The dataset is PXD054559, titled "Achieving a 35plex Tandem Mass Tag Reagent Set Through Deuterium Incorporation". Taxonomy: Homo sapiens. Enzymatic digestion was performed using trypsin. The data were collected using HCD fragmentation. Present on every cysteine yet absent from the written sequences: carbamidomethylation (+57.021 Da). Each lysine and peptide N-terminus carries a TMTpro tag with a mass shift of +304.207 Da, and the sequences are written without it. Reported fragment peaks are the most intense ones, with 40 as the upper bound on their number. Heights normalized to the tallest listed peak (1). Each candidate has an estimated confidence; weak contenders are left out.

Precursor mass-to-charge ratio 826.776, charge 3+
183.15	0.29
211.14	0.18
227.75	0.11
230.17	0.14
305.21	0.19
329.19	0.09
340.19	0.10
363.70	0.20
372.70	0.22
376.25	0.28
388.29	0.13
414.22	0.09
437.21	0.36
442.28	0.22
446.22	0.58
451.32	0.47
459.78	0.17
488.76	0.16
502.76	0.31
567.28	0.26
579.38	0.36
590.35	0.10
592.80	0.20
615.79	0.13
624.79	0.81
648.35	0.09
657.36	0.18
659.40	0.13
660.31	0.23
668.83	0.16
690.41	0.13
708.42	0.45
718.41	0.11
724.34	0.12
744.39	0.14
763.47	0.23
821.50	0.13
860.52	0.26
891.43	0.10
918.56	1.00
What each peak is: 451.32 -> y1 | 579.38 -> y2 | 708.42 -> y3 | 821.50 -> y4 | 918.56 -> y5 | 459.78 -> y5++ | 442.28 -> b1 | 657.36 -> b3 | 329.19 -> b3++ | 744.39 -> b4 | 372.70 -> b4++ | 891.43 -> b5 | 446.22 -> b5++ | 502.76 -> b6++ | 567.28 -> b7++ | 624.79 -> b8++ | 660.31 -> b9++ | 724.34 -> b10++ | 690.41 -> y3-H2O | 363.70 -> b4-H2O++ | 437.21 -> b5-H2O++ | 615.79 -> b8-H2O++ | 183.15 -> int. LP-CO | 211.14 -> int. LP | 340.19 -> int. PLE | 305.21 -> cleaved tag
Top hit: HSQSM(+15.99)IEDAQLPLEQK (prob. 0.99)
Modified residues: oxidation on M5
Source protein: Ras GTPase-activating-like protein IQGAP2 (IQGAP2, Q13576)
Location: 1355-1370
Protein's organism: Homo sapiens
Precursor neutral mass: 2477.306 Da
Residues the ladder does not order: S2-Q3